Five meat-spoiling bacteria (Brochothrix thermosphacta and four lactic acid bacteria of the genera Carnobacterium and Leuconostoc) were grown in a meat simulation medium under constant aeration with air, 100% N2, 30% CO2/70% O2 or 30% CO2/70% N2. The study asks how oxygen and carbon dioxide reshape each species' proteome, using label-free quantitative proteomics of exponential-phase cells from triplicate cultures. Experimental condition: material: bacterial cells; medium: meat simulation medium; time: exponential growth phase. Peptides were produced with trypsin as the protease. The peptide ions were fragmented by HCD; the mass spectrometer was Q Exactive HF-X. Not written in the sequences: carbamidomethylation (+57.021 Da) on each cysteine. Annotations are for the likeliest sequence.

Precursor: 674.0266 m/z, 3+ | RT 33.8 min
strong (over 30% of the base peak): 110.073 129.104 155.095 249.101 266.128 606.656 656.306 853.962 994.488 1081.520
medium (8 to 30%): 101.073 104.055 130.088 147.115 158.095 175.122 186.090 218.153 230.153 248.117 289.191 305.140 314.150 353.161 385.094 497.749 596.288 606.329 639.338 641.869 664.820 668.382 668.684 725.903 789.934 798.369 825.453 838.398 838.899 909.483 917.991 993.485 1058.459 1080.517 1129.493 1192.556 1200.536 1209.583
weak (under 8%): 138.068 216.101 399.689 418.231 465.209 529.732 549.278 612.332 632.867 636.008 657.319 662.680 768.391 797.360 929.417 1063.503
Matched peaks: 175.12 y1 | 632.87 y11++ | 668.38 y12++ | 725.90 y13++ | 789.93 y14++ | 825.45 y15++ | 853.96 y16++ | 917.99 y17++ | 612.33 y17+++ | 636.01 y18+++ | 186.09 b2 | 314.15 b3 | 909.48 y17-NH3++ | 353.16 b4-H2O | 158.10 a2 | 101.07 Q immonium | 110.07 H immonium
Best match: NAQGAQDAHEAIRPSSVLR
Probability: 90%
Protein match: DNA topoisomerase 1 (topA, A0AAW8RFP7)
Position in protein: 337-355
Neutral mass: 2019.058 Da
Another precursor seems to contribute: HQSPEFAMEAAK [z=2] - 147.12 y1 | 218.15 y2 | 266.13 b2 | 289.19 y3 | 549.28 y5 | 993.49 y9 | 1080.52 y10